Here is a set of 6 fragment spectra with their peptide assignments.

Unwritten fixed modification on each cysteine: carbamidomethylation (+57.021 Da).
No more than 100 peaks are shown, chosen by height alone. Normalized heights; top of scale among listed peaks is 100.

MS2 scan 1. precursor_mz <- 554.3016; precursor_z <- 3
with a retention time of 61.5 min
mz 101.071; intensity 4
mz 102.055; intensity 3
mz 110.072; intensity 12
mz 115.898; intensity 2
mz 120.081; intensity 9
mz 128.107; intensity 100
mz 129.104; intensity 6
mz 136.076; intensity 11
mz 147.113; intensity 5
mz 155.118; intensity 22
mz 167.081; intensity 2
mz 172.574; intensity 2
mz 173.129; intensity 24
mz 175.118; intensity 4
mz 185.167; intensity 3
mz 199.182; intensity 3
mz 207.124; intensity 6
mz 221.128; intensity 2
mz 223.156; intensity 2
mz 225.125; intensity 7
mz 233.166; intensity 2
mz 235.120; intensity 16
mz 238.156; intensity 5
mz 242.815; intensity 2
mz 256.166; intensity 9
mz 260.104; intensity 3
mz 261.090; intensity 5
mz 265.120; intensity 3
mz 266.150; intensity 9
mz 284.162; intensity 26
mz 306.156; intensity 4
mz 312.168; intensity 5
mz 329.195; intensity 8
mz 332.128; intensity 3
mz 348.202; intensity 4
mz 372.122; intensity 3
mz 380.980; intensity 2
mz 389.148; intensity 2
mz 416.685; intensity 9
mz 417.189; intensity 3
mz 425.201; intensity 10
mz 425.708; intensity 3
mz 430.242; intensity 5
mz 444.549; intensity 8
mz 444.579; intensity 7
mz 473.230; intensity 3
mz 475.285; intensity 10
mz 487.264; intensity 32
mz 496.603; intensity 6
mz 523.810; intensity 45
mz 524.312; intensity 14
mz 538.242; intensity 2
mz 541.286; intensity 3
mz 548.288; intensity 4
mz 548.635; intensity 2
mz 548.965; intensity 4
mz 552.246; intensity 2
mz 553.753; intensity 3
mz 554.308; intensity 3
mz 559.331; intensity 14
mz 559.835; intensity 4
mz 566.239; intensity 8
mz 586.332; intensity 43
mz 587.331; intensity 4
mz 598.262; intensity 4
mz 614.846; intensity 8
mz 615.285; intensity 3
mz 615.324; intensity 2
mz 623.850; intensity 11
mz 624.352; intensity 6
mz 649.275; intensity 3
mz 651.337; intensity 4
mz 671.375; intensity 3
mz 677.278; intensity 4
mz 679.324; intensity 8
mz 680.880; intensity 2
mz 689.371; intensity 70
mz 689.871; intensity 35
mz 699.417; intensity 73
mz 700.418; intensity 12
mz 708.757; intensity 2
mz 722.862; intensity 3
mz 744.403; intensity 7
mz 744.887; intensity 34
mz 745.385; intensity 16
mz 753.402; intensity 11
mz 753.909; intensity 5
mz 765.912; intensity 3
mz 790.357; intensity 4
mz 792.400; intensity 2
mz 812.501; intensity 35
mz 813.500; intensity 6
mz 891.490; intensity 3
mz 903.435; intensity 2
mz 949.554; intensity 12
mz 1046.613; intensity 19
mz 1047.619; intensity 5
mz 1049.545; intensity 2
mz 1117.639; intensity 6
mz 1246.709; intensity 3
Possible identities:
  [Acetyl]-LQMEAPHIIVGTPGR 0.99
Error: +3.8 ppm; Cleavages seen: 13 of 14
Labelled peaks: {"128.107": "a1", "699.417": "y7", "689.371": "y13++", "523.810": "y10++", "586.332": "y6", "689.871": "y13++ 13C", "812.501": "y8", "744.887": "y14-NH3++", "487.264": "y5", "284.162": "b2", "1046.613": "y10", "235.120": "int(PH)", "745.385": "y14-NH3++ 13C", "524.312": "y10++ 13C", "559.331": "y11++", "949.554": "y9", "110.072": "imm H", "700.418": "y7 13C", "753.402": "y14++", "623.850": "y12++", "475.285": "y9++", "425.201": "b7++", "256.166": "a2", "266.150": "b2-H2O", "416.685": "b7-NH3++", "329.195": "y3", "614.846": "y12-H2O++", "813.500": "y8 13C", "624.352": "y12++ 13C", "207.124": "int(PH-CO)", "261.090": "int(ME)", "1047.619": "y10 13C", "312.168": "y3-NH3", "753.909": "y14++ 13C", "430.242": "y4", "306.156": "int(APH)", "101.071": "imm Q", "587.331": "y6 13C", "348.202": "int(PHI)", "175.118": "y1", "598.262": "b5-NH3", "559.835": "y11++ 13C", "332.128": "int(MEA)", "473.230": "b8-NH3++", "615.285": "b5", "417.189": "b7-NH3++ 13C", "102.055": "imm E", "389.148": "int(QME)"}

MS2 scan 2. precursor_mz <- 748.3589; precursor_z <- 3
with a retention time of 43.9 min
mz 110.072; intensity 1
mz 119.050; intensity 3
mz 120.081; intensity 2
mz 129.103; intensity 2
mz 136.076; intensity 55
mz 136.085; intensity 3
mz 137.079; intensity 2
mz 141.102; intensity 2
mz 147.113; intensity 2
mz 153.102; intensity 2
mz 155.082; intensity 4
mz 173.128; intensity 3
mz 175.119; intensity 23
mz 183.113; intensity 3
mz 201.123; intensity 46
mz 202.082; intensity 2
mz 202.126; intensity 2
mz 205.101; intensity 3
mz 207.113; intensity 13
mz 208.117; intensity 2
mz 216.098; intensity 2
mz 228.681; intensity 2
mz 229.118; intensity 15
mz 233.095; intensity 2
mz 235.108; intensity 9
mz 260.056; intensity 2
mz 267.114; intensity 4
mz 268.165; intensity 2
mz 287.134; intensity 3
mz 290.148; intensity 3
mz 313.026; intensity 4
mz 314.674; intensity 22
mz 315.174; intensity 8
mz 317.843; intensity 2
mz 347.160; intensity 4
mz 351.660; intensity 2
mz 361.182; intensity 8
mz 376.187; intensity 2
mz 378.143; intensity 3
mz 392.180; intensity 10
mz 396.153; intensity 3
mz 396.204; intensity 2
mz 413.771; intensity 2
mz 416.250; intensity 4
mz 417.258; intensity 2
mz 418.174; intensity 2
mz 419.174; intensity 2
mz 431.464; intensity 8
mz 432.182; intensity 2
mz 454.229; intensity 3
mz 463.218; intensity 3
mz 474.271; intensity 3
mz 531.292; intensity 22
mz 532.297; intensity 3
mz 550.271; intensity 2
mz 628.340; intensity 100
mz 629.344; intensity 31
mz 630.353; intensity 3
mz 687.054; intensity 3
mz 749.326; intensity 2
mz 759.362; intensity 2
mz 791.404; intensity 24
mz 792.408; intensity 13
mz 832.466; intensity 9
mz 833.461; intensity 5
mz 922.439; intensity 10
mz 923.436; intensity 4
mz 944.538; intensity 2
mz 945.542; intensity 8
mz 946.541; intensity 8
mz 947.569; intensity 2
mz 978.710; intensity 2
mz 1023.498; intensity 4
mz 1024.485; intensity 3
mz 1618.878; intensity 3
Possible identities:
  [Acetyl]-DLYANTVLSGGSTMYPGIADR 0.90
Error: -1.2 ppm; Cleavages seen: 9 of 20
Labelled peaks: {"628.340": "y6", "136.076": "imm Y", "201.123": "int(TV)", "629.344": "y6 13C", "791.404": "y7", "175.119": "y1", "314.674": "y6++", "531.292": "y5", "207.113": "int(YA-CO)", "792.408": "y7 13C", "922.439": "y8", "235.108": "int(YA)", "361.182": "y3", "315.174": "y6++ 13C", "1023.498": "y9", "155.082": "int(PG)", "923.436": "y8 13C", "474.271": "y4", "205.101": "int(TM-CO)", "532.297": "y5 13C", "287.134": "int(ANT)", "454.229": "int(PGIAD)", "290.148": "y2", "183.113": "int(TV-H2O)", "630.353": "y6 13C2", "173.128": "int(TV-CO)", "233.095": "int(TM)", "268.165": "int(PGI)", "396.204": "y7++", "208.117": "int(YA-CO) 13C", "216.098": "int(NT)", "202.126": "int(TV) 13C", "202.082": "int(SGG)", "137.079": "imm Y 13C"}

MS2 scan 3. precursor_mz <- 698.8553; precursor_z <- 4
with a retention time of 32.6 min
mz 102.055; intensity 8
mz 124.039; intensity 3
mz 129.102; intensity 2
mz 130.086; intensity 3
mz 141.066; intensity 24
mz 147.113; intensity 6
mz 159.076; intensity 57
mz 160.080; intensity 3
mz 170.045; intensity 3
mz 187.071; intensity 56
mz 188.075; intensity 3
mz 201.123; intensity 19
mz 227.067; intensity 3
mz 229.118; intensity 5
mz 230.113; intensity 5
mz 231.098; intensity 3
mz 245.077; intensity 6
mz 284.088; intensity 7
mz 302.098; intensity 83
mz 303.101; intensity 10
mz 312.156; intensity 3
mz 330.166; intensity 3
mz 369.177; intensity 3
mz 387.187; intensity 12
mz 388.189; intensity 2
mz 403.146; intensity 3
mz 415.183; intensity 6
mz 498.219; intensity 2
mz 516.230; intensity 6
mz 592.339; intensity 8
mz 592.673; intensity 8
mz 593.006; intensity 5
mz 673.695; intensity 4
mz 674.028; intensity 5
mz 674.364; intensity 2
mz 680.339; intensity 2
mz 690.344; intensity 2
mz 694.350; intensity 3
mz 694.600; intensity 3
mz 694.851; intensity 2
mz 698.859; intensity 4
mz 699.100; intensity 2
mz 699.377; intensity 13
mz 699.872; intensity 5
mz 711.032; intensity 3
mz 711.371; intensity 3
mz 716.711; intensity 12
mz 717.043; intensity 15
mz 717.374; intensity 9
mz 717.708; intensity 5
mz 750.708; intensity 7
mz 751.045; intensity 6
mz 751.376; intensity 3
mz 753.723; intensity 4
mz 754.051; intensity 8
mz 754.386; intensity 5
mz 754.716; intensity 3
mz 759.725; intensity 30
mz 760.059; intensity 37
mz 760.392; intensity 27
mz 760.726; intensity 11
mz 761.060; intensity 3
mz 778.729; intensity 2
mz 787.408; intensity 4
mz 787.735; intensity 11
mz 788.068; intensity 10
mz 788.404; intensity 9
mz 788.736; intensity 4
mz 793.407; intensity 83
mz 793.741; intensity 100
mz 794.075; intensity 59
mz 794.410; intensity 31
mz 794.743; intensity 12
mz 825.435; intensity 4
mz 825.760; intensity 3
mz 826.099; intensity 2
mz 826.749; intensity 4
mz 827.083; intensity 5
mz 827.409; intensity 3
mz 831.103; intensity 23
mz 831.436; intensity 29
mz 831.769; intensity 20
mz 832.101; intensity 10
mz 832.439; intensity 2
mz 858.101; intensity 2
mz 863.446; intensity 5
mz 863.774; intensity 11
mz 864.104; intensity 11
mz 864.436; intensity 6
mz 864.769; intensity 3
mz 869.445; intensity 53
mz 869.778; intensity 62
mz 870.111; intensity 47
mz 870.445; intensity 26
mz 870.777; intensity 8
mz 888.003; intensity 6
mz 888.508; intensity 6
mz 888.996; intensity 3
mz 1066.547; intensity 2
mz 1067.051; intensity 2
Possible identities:
  GEDLTEEEDGGIIRRIQTRGEGYAK 0.99
Error: +6.6 ppm; Cleavages seen: 8 of 24
Labelled peaks: {"793.741": "y21+++ 13C", "302.098": "b3", "793.407": "y21+++", "869.778": "y23+++ 13C", "794.075": "y21+++ 13C2", "159.076": "a2", "187.071": "b2", "869.445": "y23+++", "870.111": "y23+++ 13C2", "760.059": "y20+++ 13C", "794.410": "y21+++ 13C3", "759.725": "y20+++", "831.436": "y22+++ 13C", "760.392": "y20+++ 13C2", "870.445": "y23+++ 13C3", "831.103": "y22+++", "831.769": "y22+++ 13C2", "201.123": "y2-NH3", "717.043": "y19+++ 13C", "716.711": "y19+++", "387.187": "a4", "760.726": "y20+++ 13C3", "303.101": "b3 13C", "832.101": "y22+++ 13C3", "717.374": "y19+++ 13C2", "592.673": "y16+++ 13C", "592.339": "y16+++", "102.055": "imm E", "284.088": "b3-H2O", "888.003": "y16++", "245.077": "int(ED)", "516.230": "b5", "147.113": "y1", "888.508": "y16++ 13C", "415.183": "b4", "593.006": "y16+++ 13C2", "717.708": "y19+++ 13C3", "674.028": "y18+++ 13C", "230.113": "int(QT)", "229.118": "int(DL)", "673.695": "y18+++", "330.166": "int(DLT)", "694.350": "p-H2O++++", "312.156": "int(DLT-H2O)", "160.080": "a2 13C", "188.075": "b2 13C", "231.098": "int(TE)", "694.600": "p-NH3++++", "227.067": "int(ED-H2O)", "130.086": "y1-NH3", "674.364": "y18+++ 13C2", "498.219": "b5-H2O", "129.102": "y1-H2O", "694.851": "p-NH3++++ 13C", "388.189": "a4 13C"}

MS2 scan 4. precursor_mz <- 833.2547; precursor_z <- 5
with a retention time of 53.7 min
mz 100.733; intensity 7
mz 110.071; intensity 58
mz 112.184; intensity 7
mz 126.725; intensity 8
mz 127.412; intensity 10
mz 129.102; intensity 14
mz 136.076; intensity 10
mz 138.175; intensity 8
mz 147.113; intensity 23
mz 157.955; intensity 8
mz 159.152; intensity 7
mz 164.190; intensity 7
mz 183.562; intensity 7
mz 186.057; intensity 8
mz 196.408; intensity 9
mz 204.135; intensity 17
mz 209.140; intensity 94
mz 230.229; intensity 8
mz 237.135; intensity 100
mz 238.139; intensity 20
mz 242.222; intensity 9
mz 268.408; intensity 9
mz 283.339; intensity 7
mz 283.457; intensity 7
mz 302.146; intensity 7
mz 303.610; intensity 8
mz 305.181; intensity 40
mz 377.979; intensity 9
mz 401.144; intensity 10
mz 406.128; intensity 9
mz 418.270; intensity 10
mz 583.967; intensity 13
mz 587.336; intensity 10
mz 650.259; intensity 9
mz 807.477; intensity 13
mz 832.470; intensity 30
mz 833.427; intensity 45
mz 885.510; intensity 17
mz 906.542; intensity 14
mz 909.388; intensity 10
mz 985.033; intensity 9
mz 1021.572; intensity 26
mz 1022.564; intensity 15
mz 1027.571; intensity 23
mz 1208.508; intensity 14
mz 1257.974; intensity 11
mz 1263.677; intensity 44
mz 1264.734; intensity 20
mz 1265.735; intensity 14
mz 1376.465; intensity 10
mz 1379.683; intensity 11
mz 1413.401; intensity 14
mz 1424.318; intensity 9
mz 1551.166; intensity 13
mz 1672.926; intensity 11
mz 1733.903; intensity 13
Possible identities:
  HVPRAVFVDLEPTVIDEVRTGTYRQLFHPEQLITGK picked at isotope +1 0.85
Cleavages seen: 10 of 35
Labelled peaks: {"237.135": "b2", "209.140": "a2", "110.071": "imm H", "1263.677": "b11", "305.181": "y3", "1021.572": "b9", "147.113": "y1", "1264.734": "y11-H2O", "238.139": "b2 13C", "204.135": "y2", "885.510": "y8", "129.102": "y1-H2O", "1265.735": "y11-H2O 13C", "906.542": "b8", "807.477": "b7", "136.076": "imm Y", "418.270": "y4"}

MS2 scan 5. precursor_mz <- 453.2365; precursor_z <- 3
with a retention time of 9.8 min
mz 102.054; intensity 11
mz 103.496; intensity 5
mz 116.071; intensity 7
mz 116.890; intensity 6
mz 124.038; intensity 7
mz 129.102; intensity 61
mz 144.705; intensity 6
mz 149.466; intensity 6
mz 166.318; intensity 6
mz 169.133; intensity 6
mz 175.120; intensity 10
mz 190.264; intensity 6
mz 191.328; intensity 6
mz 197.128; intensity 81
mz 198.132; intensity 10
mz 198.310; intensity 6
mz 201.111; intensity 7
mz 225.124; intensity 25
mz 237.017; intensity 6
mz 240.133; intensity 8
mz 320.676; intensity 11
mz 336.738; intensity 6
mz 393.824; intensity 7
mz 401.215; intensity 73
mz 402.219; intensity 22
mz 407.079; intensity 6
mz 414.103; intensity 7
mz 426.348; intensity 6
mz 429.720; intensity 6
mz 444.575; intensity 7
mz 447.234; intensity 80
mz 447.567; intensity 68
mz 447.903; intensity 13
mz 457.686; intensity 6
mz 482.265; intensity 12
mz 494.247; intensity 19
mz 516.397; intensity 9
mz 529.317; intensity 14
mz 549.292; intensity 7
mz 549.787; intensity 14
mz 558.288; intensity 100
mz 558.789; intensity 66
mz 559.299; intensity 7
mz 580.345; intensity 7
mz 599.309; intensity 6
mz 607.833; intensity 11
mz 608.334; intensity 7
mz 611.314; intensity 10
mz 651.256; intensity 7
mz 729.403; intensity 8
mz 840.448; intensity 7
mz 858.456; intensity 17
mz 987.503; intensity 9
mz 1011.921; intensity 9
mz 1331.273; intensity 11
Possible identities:
  [Acetyl]-TVKEEAEKPER 0.99
Error: -0.6 ppm; Cleavages seen: 8 of 10
Labelled peaks: {"558.288": "y9++", "447.234": "p-H2O+++", "401.215": "y3", "447.567": "p-H2O+++ 13C", "558.789": "y9++ 13C", "225.124": "b2-H2O", "402.219": "y3 13C", "494.247": "y8++", "549.787": "y9-NH3++", "529.317": "y4", "447.903": "p-H2O+++ 13C2", "482.265": "b4-H2O", "320.676": "y5-H2O++", "102.054": "imm E", "607.833": "y10++", "611.314": "b5-H2O", "175.120": "y1", "729.403": "y6", "549.292": "y9-H2O++", "608.334": "y10++ 13C", "116.071": "a1", "201.111": "y3++", "429.720": "y7++", "599.309": "y10-NH3++"}

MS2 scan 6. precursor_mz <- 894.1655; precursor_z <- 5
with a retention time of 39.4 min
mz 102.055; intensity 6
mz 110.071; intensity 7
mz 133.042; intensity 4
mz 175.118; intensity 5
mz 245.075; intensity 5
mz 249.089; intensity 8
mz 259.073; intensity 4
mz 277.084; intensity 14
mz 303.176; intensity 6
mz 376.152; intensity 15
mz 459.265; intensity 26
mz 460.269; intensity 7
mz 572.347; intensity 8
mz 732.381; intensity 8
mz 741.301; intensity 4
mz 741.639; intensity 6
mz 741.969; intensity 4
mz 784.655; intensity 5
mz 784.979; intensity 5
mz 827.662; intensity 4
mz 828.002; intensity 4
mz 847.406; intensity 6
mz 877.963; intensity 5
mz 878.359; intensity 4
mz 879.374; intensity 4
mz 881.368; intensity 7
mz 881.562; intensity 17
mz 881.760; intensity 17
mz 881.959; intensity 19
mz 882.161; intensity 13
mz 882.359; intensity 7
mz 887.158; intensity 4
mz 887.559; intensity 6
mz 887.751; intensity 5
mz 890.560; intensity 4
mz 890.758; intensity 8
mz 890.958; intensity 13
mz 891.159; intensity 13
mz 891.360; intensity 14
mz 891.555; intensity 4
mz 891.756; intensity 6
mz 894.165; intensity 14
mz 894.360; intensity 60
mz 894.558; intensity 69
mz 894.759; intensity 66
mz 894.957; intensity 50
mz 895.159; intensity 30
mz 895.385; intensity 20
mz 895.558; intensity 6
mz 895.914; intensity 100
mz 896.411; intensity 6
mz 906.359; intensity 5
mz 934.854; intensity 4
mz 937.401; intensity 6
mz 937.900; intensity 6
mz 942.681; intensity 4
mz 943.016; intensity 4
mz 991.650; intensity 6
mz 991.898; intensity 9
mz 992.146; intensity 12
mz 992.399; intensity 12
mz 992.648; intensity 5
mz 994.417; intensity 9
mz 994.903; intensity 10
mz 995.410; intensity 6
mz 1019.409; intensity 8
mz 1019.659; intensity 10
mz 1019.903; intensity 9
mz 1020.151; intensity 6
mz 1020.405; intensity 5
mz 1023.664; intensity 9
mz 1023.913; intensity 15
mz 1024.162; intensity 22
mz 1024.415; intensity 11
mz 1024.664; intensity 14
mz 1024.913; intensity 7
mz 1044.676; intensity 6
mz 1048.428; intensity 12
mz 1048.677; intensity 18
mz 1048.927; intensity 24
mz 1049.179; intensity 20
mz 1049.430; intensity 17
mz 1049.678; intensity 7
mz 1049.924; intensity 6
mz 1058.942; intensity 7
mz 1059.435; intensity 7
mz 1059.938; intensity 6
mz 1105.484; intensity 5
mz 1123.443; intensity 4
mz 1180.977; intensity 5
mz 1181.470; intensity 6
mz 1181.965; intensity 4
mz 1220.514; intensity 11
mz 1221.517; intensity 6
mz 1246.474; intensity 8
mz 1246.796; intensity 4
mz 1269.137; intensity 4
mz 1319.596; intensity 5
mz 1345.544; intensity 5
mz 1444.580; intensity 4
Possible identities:
  M[Oxidation]EVQGEEEKREDKEDEEDEEDDDVSHVDEEDCLGVQR 0.99
Error: -2.9 ppm; Cleavages seen: 16 of 36
Labelled peaks: {"894.558": "p^5 13C2", "894.759": "p^5 13C3", "894.360": "p^5 13C", "459.265": "y4", "881.959": "p-CH4SO^5 13C3", "881.760": "p-CH4SO^5 13C2", "881.562": "p-CH4SO^5 13C", "376.152": "b3", "277.084": "b2", "894.165": "p^5", "891.360": "p-NH3^5 13C3", "891.159": "p-NH3^5 13C2", "890.958": "p-NH3^5 13C", "1220.514": "y10", "994.417": "y17++", "890.758": "p-NH3^5", "732.381": "y6", "249.089": "a2", "572.347": "y5", "1058.942": "y18++", "1059.435": "y18++ 13C", "881.368": "p-CH4SO^5", "110.071": "imm H", "460.269": "y4 13C", "1059.938": "y18++ 13C2", "1181.470": "y20++ 13C", "741.639": "b18+++ 13C", "102.055": "imm E", "847.406": "y7", "1221.517": "y10 13C", "303.176": "y2", "1319.596": "y11", "175.118": "y1", "1105.484": "y9", "1180.977": "y20++", "879.374": "y15++", "1123.443": "y19++", "259.073": "b2-H2O", "1181.965": "y20++ 13C2", "133.042": "imm C(cam)", "741.969": "b18+++ 13C2", "741.301": "b18+++", "890.560": "p-H2O^5"}

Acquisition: Species sampled: Homo sapiens. The peptides result from digestion with trypsin. The peptide ions were fragmented by HCD.